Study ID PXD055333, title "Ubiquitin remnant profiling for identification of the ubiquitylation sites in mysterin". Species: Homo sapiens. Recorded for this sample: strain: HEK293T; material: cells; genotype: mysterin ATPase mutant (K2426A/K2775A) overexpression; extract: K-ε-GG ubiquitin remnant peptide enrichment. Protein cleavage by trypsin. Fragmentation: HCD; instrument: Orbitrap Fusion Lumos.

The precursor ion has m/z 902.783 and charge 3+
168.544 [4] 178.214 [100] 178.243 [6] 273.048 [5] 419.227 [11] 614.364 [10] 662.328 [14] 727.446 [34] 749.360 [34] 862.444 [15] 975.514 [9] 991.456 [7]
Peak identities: [(419.227, "y(4)"), (662.328, "y(6)"), (749.360, "y(7)"), (862.444, "y(8)")]
Shortlist:
1. VATVSLPRSC[+57.0215]AAAGTEC[+57.0215]LISGWGNTK (confidence 60%)
2. none of these (confidence 40%)
Precursor neutral mass: 2705.327 Da